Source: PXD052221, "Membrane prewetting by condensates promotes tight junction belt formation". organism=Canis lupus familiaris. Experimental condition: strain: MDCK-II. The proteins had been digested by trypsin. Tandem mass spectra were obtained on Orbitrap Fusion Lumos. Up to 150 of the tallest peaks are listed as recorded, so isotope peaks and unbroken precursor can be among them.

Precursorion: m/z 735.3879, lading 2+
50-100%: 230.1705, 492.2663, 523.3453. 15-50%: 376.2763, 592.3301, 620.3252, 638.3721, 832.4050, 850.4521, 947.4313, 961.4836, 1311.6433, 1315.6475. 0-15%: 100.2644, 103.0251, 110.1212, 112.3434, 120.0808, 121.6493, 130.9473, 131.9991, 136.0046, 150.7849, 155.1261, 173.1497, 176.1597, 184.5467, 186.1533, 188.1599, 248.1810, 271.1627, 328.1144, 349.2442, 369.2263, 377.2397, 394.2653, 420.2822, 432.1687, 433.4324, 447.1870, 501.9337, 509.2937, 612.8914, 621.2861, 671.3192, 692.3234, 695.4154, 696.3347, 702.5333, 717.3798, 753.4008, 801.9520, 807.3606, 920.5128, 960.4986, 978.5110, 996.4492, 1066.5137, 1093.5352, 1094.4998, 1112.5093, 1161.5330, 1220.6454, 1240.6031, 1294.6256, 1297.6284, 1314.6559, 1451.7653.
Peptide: (+229.16)-FDQPDDFK(+229.16)
Assignment confidence: very strong
Modified residues: a TMT 6/10/11-plex tag on the N-terminus and a TMT 6/10/11-plex tag on K8 | Theoretical neutral mass: 1468.7604 Da | Mass error: +0.6 ppm | Backbone bonds with an ion: 7 of 7 | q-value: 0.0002 | Observed mass: 1468.761 Da | Residues whose order the peaks leave open: none
Fragment ions: 376.2763 y1, 523.3453 y2, 638.3721 y3, 753.4008 y4, 850.4521 y5, 978.5110 y6, 1093.5352 y7, 377.2397 b1, 492.2663 b2, 620.3252 b3, 717.3798 b4, 832.4050 b5, 947.4313 b6, 1094.4998 b7, 960.4986 y6-H2O, 961.4836 y6-NH3, 349.2442 a1, 592.3301 a3, 328.1144 internal-PDD, 120.0808 immonium F, 230.1705 intact tag